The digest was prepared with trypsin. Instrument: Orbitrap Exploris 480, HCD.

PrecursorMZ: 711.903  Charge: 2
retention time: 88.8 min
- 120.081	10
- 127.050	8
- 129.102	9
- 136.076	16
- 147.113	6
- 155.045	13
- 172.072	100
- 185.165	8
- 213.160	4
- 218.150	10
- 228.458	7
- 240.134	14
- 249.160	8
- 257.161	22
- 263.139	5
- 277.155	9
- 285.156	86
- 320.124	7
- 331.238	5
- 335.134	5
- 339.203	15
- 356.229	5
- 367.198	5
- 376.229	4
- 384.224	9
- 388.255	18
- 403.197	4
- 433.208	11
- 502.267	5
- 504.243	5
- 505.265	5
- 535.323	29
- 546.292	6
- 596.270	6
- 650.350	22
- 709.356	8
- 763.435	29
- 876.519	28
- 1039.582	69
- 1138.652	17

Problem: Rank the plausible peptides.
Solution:
1) GNLVYIIDFGLAK (prob. 0.99)

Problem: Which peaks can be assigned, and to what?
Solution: b2 (172.072), b3 (285.156), y9 (1039.582), y7 (763.435), y5 (535.323), y8 (876.519), a3 (257.161), y6 (650.350), y4 (388.255), y10 (1138.652), imm Y (136.076), b2-NH3 (155.045), internal IDFG (433.208), y2 (218.150), imm F (120.081), b4 (384.224), y1-H2O (129.102), internal YI (277.155), internal LV-CO (185.165), internal YI-CO (249.160), internal DFG (320.124), y1 (147.113), a4 (356.229), b4-NH3 (367.198), internal YIID (505.265), internal VY (263.139), internal LV (213.160)

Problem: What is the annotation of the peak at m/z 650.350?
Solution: m/z 650.350, ion y6, the last 6 residues (DFGLAK), charge 1+.

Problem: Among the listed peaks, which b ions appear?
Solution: b2, b3 and b4.